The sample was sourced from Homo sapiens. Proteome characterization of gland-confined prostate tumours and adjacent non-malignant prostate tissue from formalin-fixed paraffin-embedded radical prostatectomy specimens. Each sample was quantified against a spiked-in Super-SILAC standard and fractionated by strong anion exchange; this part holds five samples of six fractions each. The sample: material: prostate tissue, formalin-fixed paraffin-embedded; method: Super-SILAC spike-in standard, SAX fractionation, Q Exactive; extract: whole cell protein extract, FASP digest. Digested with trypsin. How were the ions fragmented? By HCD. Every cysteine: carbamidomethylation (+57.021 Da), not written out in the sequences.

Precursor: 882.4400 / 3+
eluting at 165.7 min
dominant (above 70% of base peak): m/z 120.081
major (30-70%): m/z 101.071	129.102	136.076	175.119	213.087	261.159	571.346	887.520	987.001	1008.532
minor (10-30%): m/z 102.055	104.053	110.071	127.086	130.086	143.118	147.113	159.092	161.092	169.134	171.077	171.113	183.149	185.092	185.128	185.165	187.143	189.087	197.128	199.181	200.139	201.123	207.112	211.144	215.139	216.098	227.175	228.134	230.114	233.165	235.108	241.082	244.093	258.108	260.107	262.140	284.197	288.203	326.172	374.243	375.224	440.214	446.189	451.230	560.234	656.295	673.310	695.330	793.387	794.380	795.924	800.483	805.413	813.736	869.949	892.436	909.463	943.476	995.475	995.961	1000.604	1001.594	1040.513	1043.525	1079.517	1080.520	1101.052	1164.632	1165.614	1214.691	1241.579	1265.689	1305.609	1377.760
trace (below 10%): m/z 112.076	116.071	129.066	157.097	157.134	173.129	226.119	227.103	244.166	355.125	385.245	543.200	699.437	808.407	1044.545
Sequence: TSQENISFETMYDVLSTKPVLN[+0.9840]K 99%
Mods: deamidation on N22
Elemental formula: C116H185N27O41S
Precursor mass error: +1.5 ppm
Protein match: Acid ceramidase (ASAH1, Q13510)
Observed mass: 2644.298 Da
Peak annotations:
101.071	imm Q
102.055	imm E
104.053	imm M
120.081	imm F
129.102	y(1)-H2O
130.086	y(1)-NH3
136.076	imm Y
147.113	y(1)
161.092	a(2)
171.077	b(2)-H2O
189.087	b(2)
262.140	y(2)
375.224	y(3)
446.189	b(4)
543.200	b(5)-NH3
560.234	b(5)
571.346	y(5)
656.295	b(6)-NH3
673.310	b(6)
699.437	y(6)
800.483	y(7)
805.413	y(14)²⁺
869.949	y(15)²⁺
887.520	y(8)
943.476	y(16)²⁺
987.001	y(17)²⁺
1000.604	y(9)
1043.525	y(18)²⁺
1214.691	y(11)
1241.579	b(22)-NH3²⁺
1377.760	y(12)